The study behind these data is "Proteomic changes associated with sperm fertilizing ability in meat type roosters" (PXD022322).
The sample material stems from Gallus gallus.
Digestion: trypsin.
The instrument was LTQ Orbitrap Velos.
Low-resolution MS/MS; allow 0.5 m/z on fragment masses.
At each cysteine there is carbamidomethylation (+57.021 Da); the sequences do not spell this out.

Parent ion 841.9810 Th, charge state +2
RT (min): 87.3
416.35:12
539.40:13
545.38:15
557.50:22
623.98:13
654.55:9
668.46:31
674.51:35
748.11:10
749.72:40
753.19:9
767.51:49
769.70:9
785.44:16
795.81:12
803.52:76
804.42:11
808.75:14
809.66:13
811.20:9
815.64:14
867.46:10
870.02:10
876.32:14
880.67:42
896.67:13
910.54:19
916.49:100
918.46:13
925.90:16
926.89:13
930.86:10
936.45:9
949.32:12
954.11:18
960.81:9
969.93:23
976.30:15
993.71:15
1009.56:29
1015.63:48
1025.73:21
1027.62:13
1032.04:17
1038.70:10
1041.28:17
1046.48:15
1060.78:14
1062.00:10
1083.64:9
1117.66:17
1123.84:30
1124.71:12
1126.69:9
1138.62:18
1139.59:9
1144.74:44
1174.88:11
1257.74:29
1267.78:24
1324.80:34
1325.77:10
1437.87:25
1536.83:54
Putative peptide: VALAALEVIEEEGLVK (99%)
Modifications: none
Calculated mass: 1681.9502 Da
Precursor mass error: -1.6 ppm
Share of listed intensity explained: 56%
Bond coverage: 11 of 15
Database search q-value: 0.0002
Source protein: Ornithine aminotransferase (OAT, Q5ZJ29)
Protein's organism: Gallus gallus
Neutral mass: 1681.947 Da
Fragment assignments: 416.35 = y4+, 539.40 = b6+, 545.38 = y5+, 668.46 = b7+, 674.51 = y6+, 767.51 = b8+, 785.44 = y7-H2O+, 803.52 = y7+, 804.42 = y7+ isotope, 880.67 = b9+, 916.49 = y8+, 1009.56 = b10+, 1015.63 = y9+, 1126.69 = y10-H2O+, 1138.62 = b11+, 1139.59 = b11+ isotope, 1144.74 = y10+, 1257.74 = y11+, 1267.78 = b12+, 1324.80 = b13+, 1325.77 = b13+ isotope, 1437.87 = b14+, 1536.83 = b15+